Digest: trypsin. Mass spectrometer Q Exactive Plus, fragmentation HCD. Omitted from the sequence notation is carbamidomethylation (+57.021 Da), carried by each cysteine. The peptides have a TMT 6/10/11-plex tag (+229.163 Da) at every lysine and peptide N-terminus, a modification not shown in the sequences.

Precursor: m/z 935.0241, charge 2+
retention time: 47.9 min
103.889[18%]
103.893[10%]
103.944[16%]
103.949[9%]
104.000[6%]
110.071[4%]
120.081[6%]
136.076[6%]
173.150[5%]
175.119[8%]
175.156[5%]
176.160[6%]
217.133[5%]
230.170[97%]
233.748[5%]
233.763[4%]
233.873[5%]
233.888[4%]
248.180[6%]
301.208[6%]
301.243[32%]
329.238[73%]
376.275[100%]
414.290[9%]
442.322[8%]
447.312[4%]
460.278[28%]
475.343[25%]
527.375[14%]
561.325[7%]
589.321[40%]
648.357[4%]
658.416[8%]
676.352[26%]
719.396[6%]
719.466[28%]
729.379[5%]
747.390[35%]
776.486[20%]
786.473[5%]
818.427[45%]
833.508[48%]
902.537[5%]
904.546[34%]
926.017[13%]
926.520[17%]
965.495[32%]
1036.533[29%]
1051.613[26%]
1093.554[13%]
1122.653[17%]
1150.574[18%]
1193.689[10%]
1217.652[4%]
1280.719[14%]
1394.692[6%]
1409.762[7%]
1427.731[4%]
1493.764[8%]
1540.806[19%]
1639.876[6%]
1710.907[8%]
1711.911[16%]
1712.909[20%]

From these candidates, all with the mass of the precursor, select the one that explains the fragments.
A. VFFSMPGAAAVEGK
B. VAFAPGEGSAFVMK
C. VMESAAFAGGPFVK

Choose C, VMESAAFAGGPFVK. The b and y ions that match come to 4 for A, 4 for B and 24 for C.

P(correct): 99%
Marked peaks: {"imm F": 120.081, "whole tag": 230.170, "a1": 301.243, "b1": 329.238, "y1": 376.275, "b2": 460.278, "y2": 475.343, "a3": 561.325, "b3": 589.321, "a4": 648.357, "b4": 676.352, "a5": 719.396, "y4": 719.466, "b5-H2O": 729.379, "b5": 747.390, "y5": 776.486, "b6": 818.427, "y6": 833.508, "y7": 904.546, "precursor-H2O++": 926.017, "precursor-H2O++ isotope": 926.520, "b7": 965.495, "b8": 1036.533, "y8": 1051.613, "b9": 1093.554, "y9": 1122.653, "b10": 1150.574, "y10": 1193.689, "y11": 1280.719, "b12": 1394.692, "y12": 1409.762, "b13": 1493.764, "y13": 1540.806}